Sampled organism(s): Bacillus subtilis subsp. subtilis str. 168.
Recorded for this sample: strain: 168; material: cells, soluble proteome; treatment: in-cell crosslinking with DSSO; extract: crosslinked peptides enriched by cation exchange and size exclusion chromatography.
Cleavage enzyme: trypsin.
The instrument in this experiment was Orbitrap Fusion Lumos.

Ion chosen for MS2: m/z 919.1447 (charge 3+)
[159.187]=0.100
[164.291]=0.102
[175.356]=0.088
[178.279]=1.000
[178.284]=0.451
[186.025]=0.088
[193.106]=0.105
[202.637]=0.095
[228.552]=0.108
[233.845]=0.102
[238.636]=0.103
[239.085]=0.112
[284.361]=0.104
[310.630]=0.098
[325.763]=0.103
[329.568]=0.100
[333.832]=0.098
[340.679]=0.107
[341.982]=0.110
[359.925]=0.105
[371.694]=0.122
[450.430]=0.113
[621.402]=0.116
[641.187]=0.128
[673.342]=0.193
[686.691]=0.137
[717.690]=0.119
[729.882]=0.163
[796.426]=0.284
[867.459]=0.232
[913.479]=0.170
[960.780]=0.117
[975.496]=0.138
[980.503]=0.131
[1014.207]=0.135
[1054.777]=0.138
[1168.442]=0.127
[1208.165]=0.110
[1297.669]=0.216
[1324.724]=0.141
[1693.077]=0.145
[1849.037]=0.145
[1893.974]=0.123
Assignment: KTTQWSEIKNEITDTLAPFLYEK
Confidence: 60%
Runners-up: other, 40%
Observed mass: 2754.412 Da
Fragment ions:
[159.187]=0.100 "?"
[164.291]=0.102 "?"
[175.356]=0.088 "?"
[178.279]=1.000 "?"
[178.284]=0.451 "?"
[186.025]=0.088 "?"
[193.106]=0.105 "?"
[202.637]=0.095 "?"
[228.552]=0.108 "?"
[233.845]=0.102 "?"
[238.636]=0.103 "?"
[239.085]=0.112 "?"
[284.361]=0.104 "?"
[310.630]=0.098 "?"
[325.763]=0.103 "?"
[329.568]=0.100 "?"
[333.832]=0.098 "?"
[340.679]=0.107 "?"
[341.982]=0.110 "?"
[359.925]=0.105 "?"
[371.694]=0.122 "?"
[450.430]=0.113 "?"
[621.402]=0.116 "?"
[641.187]=0.128 "?"
[673.342]=0.193 "b11(2+)"
[686.691]=0.137 "?"
[717.690]=0.119 "?"
[729.882]=0.163 "b12(2+)"
[796.426]=0.284 "y6"
[867.459]=0.232 "y7"
[913.479]=0.170 "precursor-NH3(3+)"
[960.780]=0.117 "?"
[975.496]=0.138 "?"
[980.503]=0.131 "b17(2+)"
[1014.207]=0.135 "?"
[1054.777]=0.138 "?"
[1168.442]=0.127 "?"
[1208.165]=0.110 "?"
[1297.669]=0.216 "y11"
[1324.724]=0.141 "?"
[1693.077]=0.145 "?"
[1849.037]=0.145 "?"
[1893.974]=0.123 "?"